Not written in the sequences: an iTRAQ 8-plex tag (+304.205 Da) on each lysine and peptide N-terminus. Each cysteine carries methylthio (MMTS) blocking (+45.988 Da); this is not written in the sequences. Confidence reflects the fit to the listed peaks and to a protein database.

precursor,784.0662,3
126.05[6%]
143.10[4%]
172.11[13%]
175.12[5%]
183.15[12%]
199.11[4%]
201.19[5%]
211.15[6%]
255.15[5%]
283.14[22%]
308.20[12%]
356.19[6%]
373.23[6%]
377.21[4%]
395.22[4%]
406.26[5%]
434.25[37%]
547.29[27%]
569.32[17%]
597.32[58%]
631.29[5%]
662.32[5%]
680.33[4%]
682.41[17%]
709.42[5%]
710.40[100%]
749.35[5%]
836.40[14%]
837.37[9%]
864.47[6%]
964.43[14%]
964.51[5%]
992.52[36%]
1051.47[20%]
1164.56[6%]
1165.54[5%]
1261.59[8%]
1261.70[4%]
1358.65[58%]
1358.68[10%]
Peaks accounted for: 283.14 int PGQ, 308.20 int PPL, 356.19 y3-NH3, 406.26 a1, 434.25 b1, 547.29 y5, 569.32 a2, 597.32 b2, 631.29 y12^2+, 662.32 y6, 682.41 a3, 710.40 b3, 749.35 y7, 864.47 b5, 964.43 y9, 992.52 b6, 1051.47 y10, 1164.56 y11, 1261.59 y12, 1358.65 y13
Ranking:
#1 EYIPGQPPLSQSSDSSPTR | secure, 99%
Elemental formula: C94[13C]7H160N27[15N]O36
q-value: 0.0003
Protein: Bifunctional glutamate/proline--tRNA ligase (EPRS1, P07814)
Location: 871-889
Protein's organism: Homo sapiens
Measured neutral mass: 2349.177 Da
Residues whose order the peaks leave open: P4-G5, Q11-S12, S15-R19

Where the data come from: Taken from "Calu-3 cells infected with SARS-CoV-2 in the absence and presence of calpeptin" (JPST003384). Sample species: Homo sapiens. Sample details: strain: Calu-3; material: cells. Digestion protease: trypsin. Measured on TripleTOF 5600.